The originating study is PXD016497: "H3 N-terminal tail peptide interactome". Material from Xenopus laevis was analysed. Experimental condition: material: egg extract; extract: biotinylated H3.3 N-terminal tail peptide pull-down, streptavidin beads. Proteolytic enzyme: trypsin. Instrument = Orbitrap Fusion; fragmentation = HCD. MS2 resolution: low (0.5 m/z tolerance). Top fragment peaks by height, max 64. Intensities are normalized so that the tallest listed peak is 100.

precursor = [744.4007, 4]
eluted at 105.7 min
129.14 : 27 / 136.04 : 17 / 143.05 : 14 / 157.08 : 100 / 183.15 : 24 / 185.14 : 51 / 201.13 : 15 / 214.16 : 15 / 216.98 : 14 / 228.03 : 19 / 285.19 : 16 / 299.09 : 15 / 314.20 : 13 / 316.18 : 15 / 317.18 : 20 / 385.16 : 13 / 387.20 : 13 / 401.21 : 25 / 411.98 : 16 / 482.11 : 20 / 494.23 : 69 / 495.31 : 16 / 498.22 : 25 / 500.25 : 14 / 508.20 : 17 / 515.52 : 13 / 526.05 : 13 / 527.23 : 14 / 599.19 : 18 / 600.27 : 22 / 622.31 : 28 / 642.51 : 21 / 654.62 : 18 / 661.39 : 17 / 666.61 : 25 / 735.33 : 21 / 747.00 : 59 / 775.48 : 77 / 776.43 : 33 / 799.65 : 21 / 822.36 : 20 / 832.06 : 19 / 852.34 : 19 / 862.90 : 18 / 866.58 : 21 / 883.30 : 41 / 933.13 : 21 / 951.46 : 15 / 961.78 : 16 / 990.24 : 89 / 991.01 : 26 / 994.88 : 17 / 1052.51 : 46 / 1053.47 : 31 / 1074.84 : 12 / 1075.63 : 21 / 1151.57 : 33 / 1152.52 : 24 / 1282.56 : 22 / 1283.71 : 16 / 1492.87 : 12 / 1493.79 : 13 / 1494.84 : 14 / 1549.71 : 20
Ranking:
- AITDVVNIGIGGSDLGPLMVTESLKPYSK [confident]
Modifications: none
Elemental formula: C132H220N32O43S
Calculated monoisotopic mass: 2973.5733 Da
Error: +0.1 ppm
Bond coverage: 19 of 28
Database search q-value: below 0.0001
Neutral mass: 2973.574 Da
Assignments: 494.23 (y4), 622.31 (y5), 735.33 (y6), 822.36 (y7), 411.98 (y7²⁺), 951.46 (y8), 1052.51 (y9), 1151.57 (y10), 1282.56 (y11), 1492.87 (y13), 747.00 (y13²⁺), 1549.71 (y14), 775.48 (y14²⁺), 832.06 (y15²⁺), 933.13 (y17²⁺), 990.24 (y19²⁺), 1074.84 (y21²⁺), 185.14 (b2), 401.21 (b4), 500.25 (b5), 599.19 (b6), 883.30 (b9), 129.14 (y1-H2O), 216.98 (y2-NH3), 157.08 (a2), 961.78 (y18²⁺ or b20²⁺), 136.04 (imm Y), 495.31 (y4 isotope), 1152.52 (y10 isotope), 1283.71 (y11 isotope), 1493.79 (y13 isotope)